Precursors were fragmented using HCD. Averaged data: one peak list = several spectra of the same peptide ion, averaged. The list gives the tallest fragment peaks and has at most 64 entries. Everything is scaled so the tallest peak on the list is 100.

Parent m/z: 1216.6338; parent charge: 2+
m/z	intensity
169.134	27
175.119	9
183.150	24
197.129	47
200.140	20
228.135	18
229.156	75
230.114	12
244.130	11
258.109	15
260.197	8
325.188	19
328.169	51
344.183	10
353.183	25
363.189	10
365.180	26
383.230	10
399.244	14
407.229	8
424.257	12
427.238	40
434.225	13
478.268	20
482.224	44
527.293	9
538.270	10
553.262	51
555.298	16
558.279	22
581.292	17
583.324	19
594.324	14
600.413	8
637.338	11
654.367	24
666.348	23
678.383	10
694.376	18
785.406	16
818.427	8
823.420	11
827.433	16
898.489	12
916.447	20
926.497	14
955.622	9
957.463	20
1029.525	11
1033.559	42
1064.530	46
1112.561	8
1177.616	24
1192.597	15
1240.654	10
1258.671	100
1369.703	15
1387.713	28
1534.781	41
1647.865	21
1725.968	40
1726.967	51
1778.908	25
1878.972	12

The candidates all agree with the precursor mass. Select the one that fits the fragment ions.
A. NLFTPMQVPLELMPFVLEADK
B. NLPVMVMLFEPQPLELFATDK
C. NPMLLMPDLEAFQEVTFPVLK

B fits best. Matched b and y ions stand at 2 for A, 18 for B and 2 for C.

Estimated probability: 99%
Fragment assignments: {"1258.671": "y11", "328.169": "int PVM", "1033.559": "y9", "1534.781": "y13", "427.238": "int PVMV", "1387.713": "y12", "1778.908": "y15", "654.367": "b6", "558.279": "int PVMVM", "1647.865": "y14", "200.140": "a2", "325.188": "b3", "694.376": "y6", "228.135": "b2", "581.292": "y5", "785.406": "b7", "555.298": "b5", "1369.703": "y12-18", "434.225": "y4", "898.489": "b8", "424.257": "b4", "823.420": "y7", "244.130": "y2-18", "637.338": "b6-17", "1240.654": "y11-18", "538.270": "b5-17", "678.383": "int PQPLEL", "363.189": "y3", "407.229": "b4-17"}